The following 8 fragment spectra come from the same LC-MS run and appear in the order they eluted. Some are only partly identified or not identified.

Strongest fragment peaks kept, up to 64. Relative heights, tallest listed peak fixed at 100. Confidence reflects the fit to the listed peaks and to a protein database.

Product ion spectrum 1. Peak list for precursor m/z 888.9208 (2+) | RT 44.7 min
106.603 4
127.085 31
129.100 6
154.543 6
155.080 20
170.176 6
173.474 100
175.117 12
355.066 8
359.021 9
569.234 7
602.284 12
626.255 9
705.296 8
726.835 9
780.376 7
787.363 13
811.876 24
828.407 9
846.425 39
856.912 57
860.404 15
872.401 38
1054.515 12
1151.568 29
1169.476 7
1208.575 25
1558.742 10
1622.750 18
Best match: GPP[Oxidation]GPM[Oxidation]GPPGLGGAP[Oxidation]GEAGR (confidence 0.25); GPP[Oxidation]GP[Oxidation]MGPPGLGGAP[Oxidation]GEAGR (confidence 0.10)
Observed mass: 1775.827 Da
Matched peaks, assuming the first:
  127.085 a2
  155.080 b2
  175.117 y1
  569.234 b6
  602.284 y6
  626.255 b7
  705.296 b8-H2O
  726.835 y16(2+)
  787.363 y9
  811.876 y18(2+)
  828.407 y19-CH4SO(2+)
  856.912 parent-CH4SO(2+)
  860.404 y19(2+)
  1054.515 y12
  1151.568 y13
  1558.742 y18-CH4SO
  1622.750 y18

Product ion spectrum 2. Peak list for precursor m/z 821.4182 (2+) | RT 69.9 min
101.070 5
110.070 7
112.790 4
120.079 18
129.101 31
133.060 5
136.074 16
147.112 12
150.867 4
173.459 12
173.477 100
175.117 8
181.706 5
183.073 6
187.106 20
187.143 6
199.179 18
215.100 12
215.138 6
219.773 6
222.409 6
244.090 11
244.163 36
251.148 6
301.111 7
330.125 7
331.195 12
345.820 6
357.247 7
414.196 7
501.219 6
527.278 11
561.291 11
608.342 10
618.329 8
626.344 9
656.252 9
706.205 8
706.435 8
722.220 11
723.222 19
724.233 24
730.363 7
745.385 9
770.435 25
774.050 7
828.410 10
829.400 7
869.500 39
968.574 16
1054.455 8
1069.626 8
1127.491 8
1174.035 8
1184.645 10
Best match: DVDQDTVVN[Deamidated]GQLLPK (confidence 0.90)
Mods: deamidation on N9 | Formula: C70H116N18O27 | Calculated mass: 1640.8257 Da | Explained intensity: 36% | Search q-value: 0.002 | Observed mass: 1640.822 Da
Matched peaks:
  101.070 Imm-Q
  129.101 y1-H2O
  147.112 y1
  187.106 a2
  215.100 b2
  244.163 y2
  301.111 internal N[Deamidated]GQ
  330.125 b3
  357.247 y3
  414.196 internal N[Deamidated]GQL
  656.252 b6-H2O
  770.435 y7
  869.500 y8
  968.574 y9
  1069.626 y10
  1184.645 y11

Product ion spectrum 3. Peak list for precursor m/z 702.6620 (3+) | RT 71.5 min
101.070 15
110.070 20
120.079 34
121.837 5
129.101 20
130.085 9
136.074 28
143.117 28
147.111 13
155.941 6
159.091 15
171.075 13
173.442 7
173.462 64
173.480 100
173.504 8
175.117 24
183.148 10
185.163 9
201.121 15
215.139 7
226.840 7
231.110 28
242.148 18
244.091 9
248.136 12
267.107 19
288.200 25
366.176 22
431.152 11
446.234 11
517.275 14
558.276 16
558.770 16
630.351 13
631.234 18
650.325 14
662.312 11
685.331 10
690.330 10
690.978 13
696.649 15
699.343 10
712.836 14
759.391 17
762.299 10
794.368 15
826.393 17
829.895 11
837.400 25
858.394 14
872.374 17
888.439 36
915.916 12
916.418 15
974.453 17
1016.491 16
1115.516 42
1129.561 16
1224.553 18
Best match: QFN[Deamidated]GAYTVSYHFTDGELR (confidence 0.85); QFNGAYTVSYHFTDGELR selected as M+1 (confidence 0.05)
Mods: deamidation on N3 | Formula: C95H132N24O31 | Calculated mass: 2104.9490 Da | Explained intensity: 32% | Observed mass: 2104.964 Da
Matched peaks, assuming the first:
  101.070 a1
  110.070 Imm-H
  120.079 Imm-F
  136.074 Imm-Y
  175.117 y1
  244.091 internal N[Deamidated]GA
  248.136 a2
  288.200 y2
  431.152 b4-NH3
  662.312 y11(2+)
  690.330 y6
  696.649 parent-H2O(3+)
  712.836 y12(2+)
  794.368 y13(2+)
  837.400 y7
  858.394 y15(2+)
  915.916 y16(2+)
  916.418 y16(2+) M+1
  974.453 y8
  1224.553 y10

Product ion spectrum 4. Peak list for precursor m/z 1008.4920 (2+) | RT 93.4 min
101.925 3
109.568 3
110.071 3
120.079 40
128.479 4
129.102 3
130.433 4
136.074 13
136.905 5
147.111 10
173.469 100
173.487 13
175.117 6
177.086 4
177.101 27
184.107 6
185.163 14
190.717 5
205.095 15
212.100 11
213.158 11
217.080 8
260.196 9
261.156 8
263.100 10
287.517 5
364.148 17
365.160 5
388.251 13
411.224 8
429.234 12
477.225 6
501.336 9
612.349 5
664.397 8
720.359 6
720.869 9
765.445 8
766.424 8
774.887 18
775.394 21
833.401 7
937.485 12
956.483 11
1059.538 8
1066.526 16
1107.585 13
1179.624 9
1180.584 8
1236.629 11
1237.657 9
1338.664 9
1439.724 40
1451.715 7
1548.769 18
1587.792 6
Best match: GFFDPNTEDNLTYLQLK selected as M+1 (confidence 0.99)
Mods: none | Formula: C92H135N21O30 | Calculated mass: 2013.9684 Da | Explained intensity: 36% | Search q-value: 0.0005 | Observed mass: 2014.969 Da (M+1 peak)
Matched peaks:
  120.079 Imm-F
  129.102 y1-H2O
  136.074 Imm-Y
  147.111 y1
  177.101 a2
  205.095 b2
  260.196 y2
  388.251 y3
  501.336 y4
  664.397 y5
  765.445 y6
  774.887 y13(2+)
  775.394 y13(2+) M+1
  1107.585 y9
  1236.629 y10
  1451.715 y12
  1548.769 y13

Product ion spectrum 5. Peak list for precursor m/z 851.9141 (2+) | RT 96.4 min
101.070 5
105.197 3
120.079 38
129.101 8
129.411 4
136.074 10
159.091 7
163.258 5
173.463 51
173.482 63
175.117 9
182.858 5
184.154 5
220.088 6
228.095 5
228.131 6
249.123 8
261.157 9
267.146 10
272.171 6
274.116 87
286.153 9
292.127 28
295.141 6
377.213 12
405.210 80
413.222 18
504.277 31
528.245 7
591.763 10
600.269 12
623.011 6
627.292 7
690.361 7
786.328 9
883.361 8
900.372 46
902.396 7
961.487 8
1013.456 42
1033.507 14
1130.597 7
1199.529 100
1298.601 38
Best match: [Carbamyl]-TFLVWINEEDHTR (confidence 0.90)
Mods: carbamylation on the N-terminus | Formula: C76H111N21O24 | Calculated mass: 1701.8111 Da | Explained intensity: 70% | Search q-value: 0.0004 | Observed mass: 1701.814 Da
Matched peaks:
  120.079 Imm-F
  159.091 Imm-W
  175.117 y1
  228.131 internal IN
  261.157 internal FL
  274.116 b2-H2O
  286.153 internal VW
  292.127 b2
  377.213 a3
  405.210 b3
  413.222 y3
  504.277 b4
  528.245 y4
  591.763 y9-NH3(2+)
  600.269 y9(2+)
  690.361 b5
  786.328 y6
  900.372 y7
  1013.456 y8
  1199.529 y9
  1298.601 y10

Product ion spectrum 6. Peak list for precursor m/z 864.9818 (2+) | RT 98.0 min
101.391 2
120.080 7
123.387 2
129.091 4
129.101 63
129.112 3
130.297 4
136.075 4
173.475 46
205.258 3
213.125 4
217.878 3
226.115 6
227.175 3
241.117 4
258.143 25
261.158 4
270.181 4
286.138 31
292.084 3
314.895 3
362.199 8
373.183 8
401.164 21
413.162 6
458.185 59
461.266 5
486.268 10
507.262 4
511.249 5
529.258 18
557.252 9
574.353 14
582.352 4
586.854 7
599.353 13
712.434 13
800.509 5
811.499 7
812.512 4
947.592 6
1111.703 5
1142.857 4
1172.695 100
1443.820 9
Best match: [Carbamidomethyl]-VEDGVPQFLILVTGGK (confidence 0.70)
Observed mass: 1727.949 Da
Matched peaks:
  120.080 Imm-F
  129.101 a1
  226.115 internal PQ
  227.175 internal LI
  258.143 a2
  261.158 y3
  286.138 b2
  362.199 y4
  373.183 internal PQF
  401.164 b3
  458.185 b4
  461.266 y5
  486.268 internal PQFL
  529.258 a5
  557.252 b5
  574.353 y6
  586.854 y11(2+)
  599.353 internal PQFLI
  712.434 internal PQFLIL
  800.509 y8
  947.592 y9
  1172.695 y11
  1443.820 y14

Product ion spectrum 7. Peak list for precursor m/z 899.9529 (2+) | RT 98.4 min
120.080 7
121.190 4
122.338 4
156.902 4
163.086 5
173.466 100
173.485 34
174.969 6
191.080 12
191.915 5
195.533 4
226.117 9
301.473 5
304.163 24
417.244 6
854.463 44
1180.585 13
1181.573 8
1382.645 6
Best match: [Carbamyl]-FLLSDPNDPPGSEVIR (confidence 0.40)
Observed mass: 1797.891 Da
Matched peaks:
  120.080 Imm-F
  163.086 a1
  191.080 b1
  304.163 b2
  417.244 b3
  854.463 y8
  1180.585 y11
  1382.645 y13

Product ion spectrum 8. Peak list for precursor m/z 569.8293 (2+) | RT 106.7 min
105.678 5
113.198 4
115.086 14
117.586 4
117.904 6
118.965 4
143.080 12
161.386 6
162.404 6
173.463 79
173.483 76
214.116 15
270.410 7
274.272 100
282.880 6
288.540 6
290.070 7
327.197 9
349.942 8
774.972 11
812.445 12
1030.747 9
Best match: [Carbamyl]-VAIYELLFK (confidence 0.25)
Observed mass: 1137.644 Da
Matched peaks:
  115.086 a1
  143.080 b1
  214.116 b2
  327.197 b3
  812.445 y6

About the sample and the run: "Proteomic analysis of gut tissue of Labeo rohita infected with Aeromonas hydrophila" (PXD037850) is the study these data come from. organism=Labeo rohita. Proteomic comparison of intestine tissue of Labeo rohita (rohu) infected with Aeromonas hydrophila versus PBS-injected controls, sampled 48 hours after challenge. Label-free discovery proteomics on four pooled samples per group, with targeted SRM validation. Experimental condition: material: intestine tissue; treatment: vehicle (PBS injection); time: 48 hours post infection. Cleavage enzyme: trypsin. Mass spectrometer Orbitrap Fusion, fragmentation HCD.